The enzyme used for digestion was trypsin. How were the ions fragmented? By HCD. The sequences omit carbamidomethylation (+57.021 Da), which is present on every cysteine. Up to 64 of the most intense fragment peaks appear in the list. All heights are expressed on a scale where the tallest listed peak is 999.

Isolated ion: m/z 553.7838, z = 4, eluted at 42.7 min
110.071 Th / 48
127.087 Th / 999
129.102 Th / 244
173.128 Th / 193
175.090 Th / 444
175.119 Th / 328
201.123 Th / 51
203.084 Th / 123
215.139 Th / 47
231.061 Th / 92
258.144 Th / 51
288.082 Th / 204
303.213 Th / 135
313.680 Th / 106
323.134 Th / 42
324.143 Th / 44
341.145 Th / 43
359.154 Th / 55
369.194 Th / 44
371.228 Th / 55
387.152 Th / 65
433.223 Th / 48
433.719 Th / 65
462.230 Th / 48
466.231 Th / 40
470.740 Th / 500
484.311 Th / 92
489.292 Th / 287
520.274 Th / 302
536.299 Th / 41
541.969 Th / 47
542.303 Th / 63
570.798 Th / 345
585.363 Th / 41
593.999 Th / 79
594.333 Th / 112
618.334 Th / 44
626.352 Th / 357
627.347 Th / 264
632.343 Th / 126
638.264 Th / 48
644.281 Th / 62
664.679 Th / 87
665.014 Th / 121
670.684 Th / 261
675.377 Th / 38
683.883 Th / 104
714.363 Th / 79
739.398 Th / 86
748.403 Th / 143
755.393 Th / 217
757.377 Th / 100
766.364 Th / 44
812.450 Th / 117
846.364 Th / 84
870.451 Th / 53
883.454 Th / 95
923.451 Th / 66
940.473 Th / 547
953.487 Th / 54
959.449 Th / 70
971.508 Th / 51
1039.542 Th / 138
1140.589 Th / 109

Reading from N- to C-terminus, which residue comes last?
R (arginine).

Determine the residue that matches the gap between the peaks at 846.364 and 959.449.
The match is leucine or isoleucine (L/I): gap 113.085, residue mass 113.084.

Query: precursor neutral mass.
A neutral mass of 2211.106 Da follows from (m/z − 1.00728) × 4.

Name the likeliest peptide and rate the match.
AMDDGVKELLTVGQEHWKR
Probability: 99%

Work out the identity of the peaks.
940.473 is y(7) | 470.740 is y(7)(2+) | 175.090 is a(2) | 626.352 is y(4) | 570.798 is y(9)(2+) | 175.119 is y(1) | 520.274 is y(8)(2+) | 489.292 is y(3) | 670.684 is y(17)(3+) | 755.393 is y(5) | 288.082 is internal DDG | 173.128 is internal TV-CO | 748.403 is y(12)(2+) | 1039.542 is y(8) | 303.213 is y(2) | 632.343 is y(16)(3+) | 203.084 is b(2) | 812.450 is y(13)(2+) | 594.333 is y(15)(3+)+i | 1140.589 is y(9) | 313.680 is y(4)(2+) | 683.883 is y(11)(2+) | 883.454 is y(6) | 484.311 is internal KELL | 231.061 is internal DD | 739.398 is y(12)-H2O(2+) | 846.364 is b(8) | 714.363 is y(18)(3+) | 593.999 is y(15)(3+) | 959.449 is b(9) | 923.451 is y(7)-NH3 | 433.719 is y(6)-NH3(2+) | 387.152 is internal DDGV | 542.303 is y(13)(3+)+i | 371.228 is internal KEL | 258.144 is internal KE | 201.123 is internal TV | 433.223 is y(6)-H2O(2+) | 110.071 is H immonium | 462.230 is y(7)-NH3(2+) | 215.139 is internal LT | 541.969 is y(13)(3+) | 369.194 is y(5)-H2O(2+) | 324.143 is internal HW | 618.334 is y(10)-H2O(2+)

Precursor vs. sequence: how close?
A theoretical m/z of 553.7849 puts the error at -2.1 ppm.